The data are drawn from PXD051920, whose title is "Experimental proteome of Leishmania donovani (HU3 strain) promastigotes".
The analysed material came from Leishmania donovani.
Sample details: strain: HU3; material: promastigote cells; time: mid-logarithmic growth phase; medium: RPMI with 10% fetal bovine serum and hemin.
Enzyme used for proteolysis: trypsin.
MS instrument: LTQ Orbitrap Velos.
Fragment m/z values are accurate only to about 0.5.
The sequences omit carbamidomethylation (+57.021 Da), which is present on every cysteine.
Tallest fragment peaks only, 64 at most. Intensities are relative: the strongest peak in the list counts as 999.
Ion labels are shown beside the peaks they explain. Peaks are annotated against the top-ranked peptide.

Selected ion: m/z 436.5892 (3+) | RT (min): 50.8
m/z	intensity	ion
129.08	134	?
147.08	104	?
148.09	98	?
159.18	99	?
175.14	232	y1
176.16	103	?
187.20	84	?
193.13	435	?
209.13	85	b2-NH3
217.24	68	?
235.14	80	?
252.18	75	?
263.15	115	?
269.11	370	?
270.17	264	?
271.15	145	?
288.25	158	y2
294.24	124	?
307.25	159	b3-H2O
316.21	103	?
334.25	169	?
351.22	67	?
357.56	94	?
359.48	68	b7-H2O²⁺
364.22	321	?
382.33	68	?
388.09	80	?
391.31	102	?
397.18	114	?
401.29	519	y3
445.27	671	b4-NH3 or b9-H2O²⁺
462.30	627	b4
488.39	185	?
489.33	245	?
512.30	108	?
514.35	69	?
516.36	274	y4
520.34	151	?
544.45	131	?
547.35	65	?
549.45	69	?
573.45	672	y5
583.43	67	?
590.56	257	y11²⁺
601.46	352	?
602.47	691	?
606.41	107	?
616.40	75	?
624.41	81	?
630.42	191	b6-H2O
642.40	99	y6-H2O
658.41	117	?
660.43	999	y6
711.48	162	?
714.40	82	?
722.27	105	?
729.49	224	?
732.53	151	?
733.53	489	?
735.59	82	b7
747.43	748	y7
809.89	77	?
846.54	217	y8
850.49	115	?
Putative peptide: KPVHVSSGDLLR
Match confidence: confident, 99%
PTMs: none
Calculated monoisotopic mass: 1306.7357 Da
Error: +7.7 ppm
Explained intensity: 45%
Bond coverage: 9 of 11
Observed mass: 1306.746 Da
Order taken from the database: P2-H4